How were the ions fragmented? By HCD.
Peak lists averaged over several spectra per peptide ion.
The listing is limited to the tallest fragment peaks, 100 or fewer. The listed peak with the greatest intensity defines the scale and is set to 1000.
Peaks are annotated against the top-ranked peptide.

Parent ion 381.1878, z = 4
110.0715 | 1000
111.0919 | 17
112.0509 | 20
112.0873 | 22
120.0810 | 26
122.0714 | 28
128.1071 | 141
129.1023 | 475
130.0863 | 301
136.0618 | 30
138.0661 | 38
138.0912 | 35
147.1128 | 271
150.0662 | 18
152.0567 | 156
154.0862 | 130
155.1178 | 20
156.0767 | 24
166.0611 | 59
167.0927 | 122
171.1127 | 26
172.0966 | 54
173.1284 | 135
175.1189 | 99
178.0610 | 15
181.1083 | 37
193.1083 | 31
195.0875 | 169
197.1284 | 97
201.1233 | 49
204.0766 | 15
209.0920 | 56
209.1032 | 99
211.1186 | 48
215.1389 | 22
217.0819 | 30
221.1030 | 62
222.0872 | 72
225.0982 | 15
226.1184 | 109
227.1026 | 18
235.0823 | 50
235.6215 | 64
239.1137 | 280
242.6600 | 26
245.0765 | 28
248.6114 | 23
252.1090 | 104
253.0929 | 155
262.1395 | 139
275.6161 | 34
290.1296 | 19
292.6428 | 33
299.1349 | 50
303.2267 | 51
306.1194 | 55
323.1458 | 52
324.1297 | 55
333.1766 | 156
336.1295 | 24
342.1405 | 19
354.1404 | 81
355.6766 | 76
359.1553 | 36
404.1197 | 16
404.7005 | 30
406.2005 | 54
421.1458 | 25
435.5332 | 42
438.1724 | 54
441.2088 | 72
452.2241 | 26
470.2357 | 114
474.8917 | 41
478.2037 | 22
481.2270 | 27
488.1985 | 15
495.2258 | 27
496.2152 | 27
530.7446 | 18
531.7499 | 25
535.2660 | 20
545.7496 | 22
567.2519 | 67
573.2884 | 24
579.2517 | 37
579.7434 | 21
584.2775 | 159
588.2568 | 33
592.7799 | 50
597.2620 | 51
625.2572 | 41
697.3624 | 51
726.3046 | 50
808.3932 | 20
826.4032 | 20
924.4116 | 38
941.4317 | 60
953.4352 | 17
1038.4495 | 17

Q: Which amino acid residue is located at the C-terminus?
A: Residue: lysine (K).

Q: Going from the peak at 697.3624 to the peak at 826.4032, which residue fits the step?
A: That is a gap of 129.0408, so it matches glutamate (E) (residue mass 129.0426).

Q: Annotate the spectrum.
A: 147.1128 y1, 262.1395 y2, 333.1766 y3, 167.0927 y3++, 470.2357 y4, 235.6215 y4++, 584.2775 y5, 292.6428 y5++, 697.3624 y6, 826.4032 y7, 941.4317 y8, 535.2660 y9++, 592.7799 y10++, 441.2088 y11+++, 474.8917 y12+++, 201.1233 b2, 129.1023 y1-H2O, 130.0863 y1-NH3, 452.2241 y4-H2O, 567.2519 y5-NH3, 808.3932 y7-H2O, 404.7005 y7-H2O++, 924.4116 y8-NH3, 173.1284 a2, 181.1083 internal-HA-CO, 209.1032 internal-HA, 211.1186 internal-TH-CO, 217.0819 internal-DE-CO, 221.1030 internal-TH-H2O, 225.0982 internal-HD-CO, 239.1137 internal-TH, 245.0765 internal-DE, 252.1090 internal-NH, 253.0929 internal-HD, 323.1458 internal-NHA, 324.1297 internal-HAD, 336.1295 internal-THD-H2O, 354.1404 internal-THD, 359.1553 internal-DKD, 438.1724 internal-NHAD, 488.1985 internal-DKDE, 496.2152 internal-HDKD, 110.0715 H immonium

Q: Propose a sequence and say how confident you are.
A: VTHDKDEINHADK
Match probability: 99%